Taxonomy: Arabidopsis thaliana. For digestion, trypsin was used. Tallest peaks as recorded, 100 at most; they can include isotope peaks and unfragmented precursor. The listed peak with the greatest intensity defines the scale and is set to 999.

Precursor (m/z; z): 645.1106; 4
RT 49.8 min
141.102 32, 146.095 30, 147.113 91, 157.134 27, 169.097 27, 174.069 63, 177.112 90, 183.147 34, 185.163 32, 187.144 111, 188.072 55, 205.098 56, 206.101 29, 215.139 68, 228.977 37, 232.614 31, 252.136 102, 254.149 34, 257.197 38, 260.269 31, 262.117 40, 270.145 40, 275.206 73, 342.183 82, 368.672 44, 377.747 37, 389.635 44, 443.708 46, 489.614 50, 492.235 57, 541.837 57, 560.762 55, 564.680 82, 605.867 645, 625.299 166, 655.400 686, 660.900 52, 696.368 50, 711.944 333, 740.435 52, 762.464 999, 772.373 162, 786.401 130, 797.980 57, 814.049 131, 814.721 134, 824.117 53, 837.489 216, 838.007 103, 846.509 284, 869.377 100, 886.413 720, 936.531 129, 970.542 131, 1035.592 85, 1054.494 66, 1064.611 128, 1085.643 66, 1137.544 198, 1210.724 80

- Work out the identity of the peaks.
  762.46 -> y14^2, 886.41 -> b8, 655.40 -> y12^2, 605.87 -> y11^2, 711.94 -> y13^2, 846.51 -> y16^2, 1137.54 -> b11-H2O, 625.30 -> b6, 772.37 -> b7, 187.14 -> internal TI-CO, 838.01 -> y16-NH3^2, 869.38 -> b8-NH3, 147.11 -> y1, 564.68 -> y16^3, 342.18 -> b3, 1210.72 -> y11, 275.21 -> y2, 215.14 -> internal TI, 1054.49 -> b10, 541.84 -> y9^2, 797.98 -> y15^2, 270.15 -> internal PAT, 262.12 -> internal FN, 257.20 -> y2-H2O, 141.10 -> internal PA-CO, 169.10 -> internal PA

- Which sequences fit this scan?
  MPIGPEFNPATIVGALNRPEVVKK
Est. probability: 95%

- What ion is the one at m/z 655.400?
  m/z 655.400 is assigned as y12^2, that is, the last 12 residues (VGALNRPEVVKK), charge 2+.